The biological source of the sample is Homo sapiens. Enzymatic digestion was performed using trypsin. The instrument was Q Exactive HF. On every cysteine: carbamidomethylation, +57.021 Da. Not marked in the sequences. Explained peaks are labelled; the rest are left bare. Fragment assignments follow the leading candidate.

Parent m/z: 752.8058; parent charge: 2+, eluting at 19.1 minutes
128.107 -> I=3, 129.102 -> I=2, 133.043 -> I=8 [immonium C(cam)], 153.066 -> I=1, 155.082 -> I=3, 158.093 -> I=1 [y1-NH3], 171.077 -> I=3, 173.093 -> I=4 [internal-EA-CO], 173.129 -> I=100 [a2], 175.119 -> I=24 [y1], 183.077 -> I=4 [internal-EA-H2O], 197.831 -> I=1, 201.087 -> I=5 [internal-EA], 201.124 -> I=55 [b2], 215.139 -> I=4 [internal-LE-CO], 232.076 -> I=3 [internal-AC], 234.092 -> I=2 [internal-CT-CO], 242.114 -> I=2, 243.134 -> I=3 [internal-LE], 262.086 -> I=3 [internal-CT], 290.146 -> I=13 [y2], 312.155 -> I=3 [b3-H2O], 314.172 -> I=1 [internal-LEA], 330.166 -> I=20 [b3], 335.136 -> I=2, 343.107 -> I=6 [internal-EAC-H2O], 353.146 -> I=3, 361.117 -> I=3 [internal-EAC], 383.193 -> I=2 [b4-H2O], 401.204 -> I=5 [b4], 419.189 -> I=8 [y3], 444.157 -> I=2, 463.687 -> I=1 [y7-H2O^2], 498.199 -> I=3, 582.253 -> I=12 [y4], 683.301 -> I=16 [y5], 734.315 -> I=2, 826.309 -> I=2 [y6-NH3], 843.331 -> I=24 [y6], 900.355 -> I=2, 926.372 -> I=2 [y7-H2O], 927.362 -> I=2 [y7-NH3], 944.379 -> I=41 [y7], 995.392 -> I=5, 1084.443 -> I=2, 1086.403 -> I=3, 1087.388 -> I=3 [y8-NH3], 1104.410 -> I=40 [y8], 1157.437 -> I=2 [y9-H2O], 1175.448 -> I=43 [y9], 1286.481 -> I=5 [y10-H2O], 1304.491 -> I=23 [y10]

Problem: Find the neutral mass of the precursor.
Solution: 1503.597 Da, found by subtracting 1.00728 from the m/z and multiplying the difference by 2.

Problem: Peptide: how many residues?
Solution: It has 12 residues.

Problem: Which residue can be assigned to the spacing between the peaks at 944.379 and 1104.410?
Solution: The gap amounts to 160.031; the matching residue is cysteine (C) with carbamidomethylation at residue mass 160.031.

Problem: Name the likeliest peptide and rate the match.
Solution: SLEACTCTYEDR
Estimated confidence: almost certain, 99%